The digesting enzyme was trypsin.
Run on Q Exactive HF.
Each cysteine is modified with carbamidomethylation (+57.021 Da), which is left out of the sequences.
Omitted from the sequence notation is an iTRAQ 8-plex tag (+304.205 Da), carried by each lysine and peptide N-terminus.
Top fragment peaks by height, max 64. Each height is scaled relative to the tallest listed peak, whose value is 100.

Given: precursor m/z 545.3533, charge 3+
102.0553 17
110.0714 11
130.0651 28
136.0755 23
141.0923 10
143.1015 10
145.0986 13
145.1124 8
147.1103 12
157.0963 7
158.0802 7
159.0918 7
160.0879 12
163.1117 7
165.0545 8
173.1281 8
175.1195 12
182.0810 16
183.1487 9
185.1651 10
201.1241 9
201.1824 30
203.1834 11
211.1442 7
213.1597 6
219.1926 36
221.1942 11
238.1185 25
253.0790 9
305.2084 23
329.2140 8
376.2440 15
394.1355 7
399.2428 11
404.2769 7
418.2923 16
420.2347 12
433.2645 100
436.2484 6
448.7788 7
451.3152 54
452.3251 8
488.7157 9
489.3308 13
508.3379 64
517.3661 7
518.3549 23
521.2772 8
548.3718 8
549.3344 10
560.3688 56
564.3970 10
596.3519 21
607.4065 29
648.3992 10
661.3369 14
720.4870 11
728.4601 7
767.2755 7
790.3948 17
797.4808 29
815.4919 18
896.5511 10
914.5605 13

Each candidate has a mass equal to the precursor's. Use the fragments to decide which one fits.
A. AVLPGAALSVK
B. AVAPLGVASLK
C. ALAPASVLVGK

Answer: C (ALAPASVLVGK).

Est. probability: 99%
Peak identities:
y2	508.3379
b3	560.3688
y1	451.3152
y3	607.4065
b6-H2O	797.4808
b6	815.4919
b1	376.2440
b2	489.3308
b7	914.5605
y4	720.4870
b7-H2O	896.5511
b5	728.4601